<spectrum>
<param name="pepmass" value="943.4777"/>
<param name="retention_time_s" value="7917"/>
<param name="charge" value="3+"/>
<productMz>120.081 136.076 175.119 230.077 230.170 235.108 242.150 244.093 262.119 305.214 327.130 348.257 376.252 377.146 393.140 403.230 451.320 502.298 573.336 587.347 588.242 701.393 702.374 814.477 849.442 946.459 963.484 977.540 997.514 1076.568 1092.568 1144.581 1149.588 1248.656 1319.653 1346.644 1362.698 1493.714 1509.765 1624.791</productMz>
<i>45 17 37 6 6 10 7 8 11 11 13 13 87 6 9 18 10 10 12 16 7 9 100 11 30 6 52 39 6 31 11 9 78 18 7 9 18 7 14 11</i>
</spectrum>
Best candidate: (tmtpro)-APNDFNLQDFNVGDYIQAVLDR 99%
Chemical formula: C120[13C]7H191N31[15N]2O40
Precursor error: +0.4 ppm
Protein's organism: Mus musculus
Ion assignments: imm F = 120.08; imm Y = 136.08; y1 = 175.12; int. ND = 230.08; int. LQ = 242.15; int. QD = 244.09; int. FN = 262.12; tag ion = 305.21; int. PND = 327.13; a1 = 348.26; b1 = 376.25; int. NDF = 377.15; y3 = 403.23; y4 = 502.30; y5 = 573.34; b3 = 587.35; int. PNDFN = 588.24; y6 = 701.39; b4 = 702.37; y7 = 814.48; b5 = 849.44; b6-NH3 = 946.46; b6 = 963.48; y8 = 977.54; b7 = 1076.57; y9 = 1092.57; y10 = 1149.59; y11 = 1248.66; b9 = 1319.65; y12 = 1362.70; y13 = 1509.77; y14 = 1624.79

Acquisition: Species: Mus musculus. Recorded for this sample: material: chondrocytes; extract: total protein (unenriched); fraction: 07. The digestion used trypsin. Instrument for these spectra: Orbitrap Fusion Lumos.